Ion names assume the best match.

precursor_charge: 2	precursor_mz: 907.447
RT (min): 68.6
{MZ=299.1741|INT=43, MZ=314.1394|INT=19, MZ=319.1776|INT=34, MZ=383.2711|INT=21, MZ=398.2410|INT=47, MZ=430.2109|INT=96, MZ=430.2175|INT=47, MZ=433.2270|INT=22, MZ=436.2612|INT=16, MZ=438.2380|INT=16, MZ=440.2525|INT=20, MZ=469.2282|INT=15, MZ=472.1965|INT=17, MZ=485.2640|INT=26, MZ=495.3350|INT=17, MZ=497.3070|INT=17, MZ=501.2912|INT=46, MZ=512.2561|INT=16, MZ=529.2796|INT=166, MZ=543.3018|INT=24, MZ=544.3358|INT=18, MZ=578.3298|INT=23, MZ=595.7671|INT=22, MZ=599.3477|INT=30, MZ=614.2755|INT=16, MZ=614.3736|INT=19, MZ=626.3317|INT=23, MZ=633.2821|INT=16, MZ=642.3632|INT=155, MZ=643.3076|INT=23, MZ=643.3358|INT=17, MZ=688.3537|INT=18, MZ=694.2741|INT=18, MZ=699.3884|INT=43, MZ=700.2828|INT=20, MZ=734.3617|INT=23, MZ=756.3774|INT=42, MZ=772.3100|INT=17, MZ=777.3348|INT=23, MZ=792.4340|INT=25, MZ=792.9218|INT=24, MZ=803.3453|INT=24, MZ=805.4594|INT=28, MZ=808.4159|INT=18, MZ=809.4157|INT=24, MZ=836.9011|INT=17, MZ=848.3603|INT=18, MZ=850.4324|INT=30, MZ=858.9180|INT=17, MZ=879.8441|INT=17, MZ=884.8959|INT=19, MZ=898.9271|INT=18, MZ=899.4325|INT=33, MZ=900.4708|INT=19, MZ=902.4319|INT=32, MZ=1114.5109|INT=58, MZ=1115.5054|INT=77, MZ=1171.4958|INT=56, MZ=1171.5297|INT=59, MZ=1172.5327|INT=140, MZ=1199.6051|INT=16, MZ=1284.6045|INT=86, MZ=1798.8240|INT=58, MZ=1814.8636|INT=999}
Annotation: 529.2796 is b5, 642.3632 is b6, 1172.5327 is y10 isotope, 430.2109 is b4, 1284.6045 is y11, 1115.5054 is y9 isotope, 1171.5297 is y10, 1114.5109 is y9, 398.2410 is int. GLQV, 299.1741 is int. GLQ, 699.3884 is b7, 756.3774 is y13++, 902.4319 is y7, 803.3453 is y6, 614.3736 is a6, 512.2561 is b5-NH3
Best match: MGLQVLGPDVNESYYK with an M+1 precursor, 90%
Formula: C81H125N19O26S; Calculated mass: 1811.8764 Da; Cleavages seen: 7 of 15; Observed mass: 1812.879 Da (M+1 peak)

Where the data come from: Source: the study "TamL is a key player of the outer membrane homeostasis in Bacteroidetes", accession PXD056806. The sample is from Flavobacterium johnsoniae. Sample conditions: medium: CYE medium. Cleavage enzyme: trypsin. Acquired on timsTOF Pro.